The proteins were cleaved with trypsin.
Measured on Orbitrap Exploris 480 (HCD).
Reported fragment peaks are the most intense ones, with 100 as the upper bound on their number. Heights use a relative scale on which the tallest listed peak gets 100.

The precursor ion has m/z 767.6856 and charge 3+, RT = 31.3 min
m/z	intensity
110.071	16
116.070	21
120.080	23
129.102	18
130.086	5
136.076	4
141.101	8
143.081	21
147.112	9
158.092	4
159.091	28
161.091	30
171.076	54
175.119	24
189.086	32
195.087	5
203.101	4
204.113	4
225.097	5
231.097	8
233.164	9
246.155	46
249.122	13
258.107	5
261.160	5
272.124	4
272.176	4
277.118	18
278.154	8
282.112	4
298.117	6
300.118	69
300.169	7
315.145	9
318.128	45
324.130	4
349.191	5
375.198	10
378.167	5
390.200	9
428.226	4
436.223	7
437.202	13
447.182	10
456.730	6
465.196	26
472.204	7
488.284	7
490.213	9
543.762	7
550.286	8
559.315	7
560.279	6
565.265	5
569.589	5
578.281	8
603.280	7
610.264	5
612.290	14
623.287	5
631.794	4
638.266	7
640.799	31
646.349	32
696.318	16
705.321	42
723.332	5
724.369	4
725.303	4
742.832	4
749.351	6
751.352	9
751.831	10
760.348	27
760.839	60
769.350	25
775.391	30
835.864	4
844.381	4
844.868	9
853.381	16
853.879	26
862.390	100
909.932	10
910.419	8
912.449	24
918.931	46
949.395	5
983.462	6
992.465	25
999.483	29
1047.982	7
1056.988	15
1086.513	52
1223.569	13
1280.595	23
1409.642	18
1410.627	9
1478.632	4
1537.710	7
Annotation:
y1 +R: 175.12
y2 +A: 246.16
y3 +E: 375.20
y4 +I: 488.28
y5 +A: 559.32
y6 +S: 646.35
y7 +E: 775.39
y8 +H: 912.45
y8^2+: 456.73
y9 +S: 999.48
y10 +S: 1086.51
y10^2+: 543.76
y11 +H: 1223.57
y11^2+: 612.29
y12 +G: 1280.60
y12^2+: 640.80
y13 +E: 1409.64
y13^2+: 705.32
y14^2+ +Q: 769.35
y15^2+ +W: 862.39
y16^2+ +L: 918.93
y17^2+ +F: 992.47
y18^2+ +E: 1056.99
b2 +ST: 189.09
b3 +E: 318.13
b4 +F: 465.20
b5 +L: 578.28
y1-17: 158.09
y11-18^2+: 603.28
y12-18^2+: 631.79
y13-18^2+: 696.32
y14-18^2+: 760.35
y14-17^2+: 760.84
y15-18^2+: 853.38
y15-17^2+: 853.88
y16-18^2+: 909.93
y16-17^2+: 910.42
y17-18^2+: 983.46
y18-18^2+: 1047.98
b2-18: 171.08
b3-18: 300.12
b4-18: 447.18
a2: 161.09
a4: 437.20
a5: 550.29
int. GH: 195.09
int. TE-28: 203.10
int. HS: 225.10
int. TE: 231.10
int. FL-28: 233.16
int. EF-28: 249.12
int. QE: 258.11
int. FL: 261.16
int. LW-28: 272.18
int. EF: 277.12
int. LW: 300.17
int. WQ: 315.15
int. EGH: 324.13
int. TEF: 378.17
int. EFL: 390.20
int. LWQ: 428.23
immonium H: 110.07
immonium F: 120.08
immonium W: 159.09
Best candidate: STEFLWQEGHSSHESAIEAR
Confidence: near certain, 99%
Next best: none
Formula: C99H145N29O35; Cleavages seen: 18 of 19